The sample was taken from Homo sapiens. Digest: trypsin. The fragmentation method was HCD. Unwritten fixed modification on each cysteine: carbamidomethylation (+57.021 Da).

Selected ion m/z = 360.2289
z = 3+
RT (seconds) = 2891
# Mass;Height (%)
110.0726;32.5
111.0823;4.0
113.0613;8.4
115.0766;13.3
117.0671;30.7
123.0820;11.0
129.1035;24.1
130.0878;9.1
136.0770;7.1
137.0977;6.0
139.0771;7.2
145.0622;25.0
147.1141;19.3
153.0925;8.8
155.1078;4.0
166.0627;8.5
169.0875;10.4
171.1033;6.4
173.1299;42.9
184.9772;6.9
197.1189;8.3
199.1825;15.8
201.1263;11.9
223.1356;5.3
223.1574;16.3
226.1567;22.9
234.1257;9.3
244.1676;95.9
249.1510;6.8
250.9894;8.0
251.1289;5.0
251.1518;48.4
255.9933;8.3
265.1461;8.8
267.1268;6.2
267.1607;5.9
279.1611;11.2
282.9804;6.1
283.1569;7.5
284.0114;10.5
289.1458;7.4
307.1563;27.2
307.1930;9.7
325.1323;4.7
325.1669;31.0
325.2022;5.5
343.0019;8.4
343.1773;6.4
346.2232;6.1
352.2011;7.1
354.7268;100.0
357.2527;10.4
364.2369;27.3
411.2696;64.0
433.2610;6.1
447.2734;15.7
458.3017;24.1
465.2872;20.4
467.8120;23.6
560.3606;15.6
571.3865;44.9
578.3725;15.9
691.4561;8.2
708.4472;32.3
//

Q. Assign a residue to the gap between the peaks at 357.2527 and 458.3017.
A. The distance between the peaks is 101.0490, which fits the residue mass of threonine (T), 101.0477.

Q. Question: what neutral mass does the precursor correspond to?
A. 1077.665 Da, calculated as (m/z − 1.00728) × 3.

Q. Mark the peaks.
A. 110.0726 -> Imm-H; 117.0671 -> a2; 129.1035 -> y1-H2O; 130.0878 -> y1-NH3; 145.0622 -> b2; 147.1141 -> y1; 173.1299 -> internal SL-CO; 201.1263 -> internal SL; 223.1574 -> internal LH-CO; 226.1567 -> y2-H2O; 244.1676 -> y2; 251.1518 -> internal LH; 352.2011 -> internal HLT; 354.7268 -> y6^2+; 357.2527 -> y3; 364.2369 -> internal LLH; 411.2696 -> y7^2+; 458.3017 -> y4; 465.2872 -> internal LHLT; 467.8120 -> y8^2+; 571.3865 -> y5; 708.4472 -> y6

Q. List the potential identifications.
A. GSLLHLTLPK (99%)

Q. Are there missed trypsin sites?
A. No, none.